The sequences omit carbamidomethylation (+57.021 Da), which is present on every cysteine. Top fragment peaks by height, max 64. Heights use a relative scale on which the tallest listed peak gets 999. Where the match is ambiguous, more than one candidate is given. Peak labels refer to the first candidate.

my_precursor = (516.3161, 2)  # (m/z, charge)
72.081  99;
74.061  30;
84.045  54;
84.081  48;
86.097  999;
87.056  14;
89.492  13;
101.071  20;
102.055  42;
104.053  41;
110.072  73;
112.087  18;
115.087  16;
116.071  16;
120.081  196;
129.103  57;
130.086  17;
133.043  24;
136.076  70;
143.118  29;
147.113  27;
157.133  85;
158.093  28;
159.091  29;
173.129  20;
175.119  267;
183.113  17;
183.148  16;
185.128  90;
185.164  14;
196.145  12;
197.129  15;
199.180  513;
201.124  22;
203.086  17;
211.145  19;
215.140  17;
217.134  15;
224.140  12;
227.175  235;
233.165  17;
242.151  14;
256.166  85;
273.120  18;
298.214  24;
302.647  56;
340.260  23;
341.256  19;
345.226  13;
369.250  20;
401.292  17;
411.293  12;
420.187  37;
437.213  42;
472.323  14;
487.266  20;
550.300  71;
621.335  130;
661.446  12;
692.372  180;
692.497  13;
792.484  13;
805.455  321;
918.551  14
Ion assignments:
175.12,y1
437.21,y3
550.30,y4
621.34,y5
692.37,y6
805.46,y7
918.55,y8
227.18,b2
340.26,b3
411.29,b4
158.09,y1-NH3
273.12,y2-NH3
420.19,y3-NH3
199.18,a2
157.13,int LA-CO
185.13,int LA
256.17,int LAA
298.21,int ILA
369.25,int ILAA
86.10,imm L/I
112.09,imm R-NH3
120.08,imm F
Top hit: LILAALFDR (0.99)
Monoisotopic mass: 1030.6175 Da
Bonds covered: 7 of 8
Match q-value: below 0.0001
Protein match: Tubulin-specific chaperone D (A0A068Y941)
Position in protein: 504-512
Organism: Echinococcus multilocularis
Precursor neutral mass: 1030.618 Da
Residues the ladder does not order: F7-D8

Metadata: The sample under study is from Echinococcus multilocularis. Experimental condition: material: metacestode vesicle tissue; method: nanoLC C18, Q Exactive, data-dependent label-free. The protease used was trypsin. The peptide ions were fragmented by HCD.